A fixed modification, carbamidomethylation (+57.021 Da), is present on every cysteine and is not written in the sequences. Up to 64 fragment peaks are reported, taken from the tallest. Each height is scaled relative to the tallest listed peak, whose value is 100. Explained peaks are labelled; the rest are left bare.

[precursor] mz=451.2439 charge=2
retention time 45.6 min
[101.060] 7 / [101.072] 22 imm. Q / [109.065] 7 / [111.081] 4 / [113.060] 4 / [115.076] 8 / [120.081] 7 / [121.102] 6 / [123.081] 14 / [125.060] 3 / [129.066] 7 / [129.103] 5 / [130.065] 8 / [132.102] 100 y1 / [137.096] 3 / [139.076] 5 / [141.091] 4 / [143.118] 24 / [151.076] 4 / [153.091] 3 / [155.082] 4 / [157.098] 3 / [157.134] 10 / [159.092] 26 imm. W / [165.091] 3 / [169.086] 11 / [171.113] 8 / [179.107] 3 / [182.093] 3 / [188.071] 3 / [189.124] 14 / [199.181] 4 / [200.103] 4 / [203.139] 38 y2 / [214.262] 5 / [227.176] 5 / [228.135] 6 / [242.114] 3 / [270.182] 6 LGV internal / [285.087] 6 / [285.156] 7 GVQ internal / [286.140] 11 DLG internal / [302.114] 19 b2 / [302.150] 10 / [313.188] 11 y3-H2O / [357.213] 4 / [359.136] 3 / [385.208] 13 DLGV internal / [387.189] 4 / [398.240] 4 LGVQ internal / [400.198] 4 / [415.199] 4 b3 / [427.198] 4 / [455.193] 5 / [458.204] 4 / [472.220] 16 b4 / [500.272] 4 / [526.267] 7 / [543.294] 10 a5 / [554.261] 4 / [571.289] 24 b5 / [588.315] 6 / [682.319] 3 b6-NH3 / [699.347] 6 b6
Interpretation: WDLGVQAL - 99%
Chemical formula: C42H64N10O12
Theoretical neutral mass: 900.4705 Da
Backbone bonds with an ion: 6 of 7
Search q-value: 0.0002
Precursor neutral mass: 900.473 Da

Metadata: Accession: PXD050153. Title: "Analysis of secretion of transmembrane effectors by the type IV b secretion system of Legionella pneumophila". Species sampled: Legionella pneumophila. Protease: trypsin. Note that the data were acquired on Q Exactive with HCD fragmentation.